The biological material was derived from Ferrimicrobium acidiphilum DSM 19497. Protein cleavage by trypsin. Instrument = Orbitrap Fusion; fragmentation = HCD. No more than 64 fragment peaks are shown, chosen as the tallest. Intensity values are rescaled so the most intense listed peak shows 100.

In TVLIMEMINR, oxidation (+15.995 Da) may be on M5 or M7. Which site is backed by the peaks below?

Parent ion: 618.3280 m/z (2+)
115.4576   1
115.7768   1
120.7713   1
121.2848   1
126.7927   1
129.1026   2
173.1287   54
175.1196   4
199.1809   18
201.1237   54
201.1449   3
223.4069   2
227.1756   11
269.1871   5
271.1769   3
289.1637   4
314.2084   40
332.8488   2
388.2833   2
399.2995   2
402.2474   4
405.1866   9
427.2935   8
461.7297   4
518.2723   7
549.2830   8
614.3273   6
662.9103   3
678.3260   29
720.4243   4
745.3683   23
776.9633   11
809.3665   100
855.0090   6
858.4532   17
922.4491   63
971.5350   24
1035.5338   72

The modification is located at M7, i.e. TVLIMEM(+15.99)INR. Modification at M7 explains y4+ at 549.2830 and y5+ at 678.3260; modification at M5 does not.

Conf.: confident, 99%
Explained peaks: {"173.1287": "a2+", "175.1196": "y1+", "199.1809": "internal LI-CO", "201.1237": "b2+", "227.1756": "internal LI", "289.1637": "y2+", "314.2084": "b3+", "399.2995": "a4+", "402.2474": "y3+", "405.1866": "y6++", "427.2935": "b4+", "461.7297": "y7++", "518.2723": "y8++", "549.2830": "y4+", "614.3273": "y5-CH4SO+", "678.3260": "y5+", "745.3683": "y6-CH4SO+", "809.3665": "y6+", "858.4532": "y7-CH4SO+", "922.4491": "y7+", "971.5350": "y8-CH4SO+", "1035.5338": "y8+"}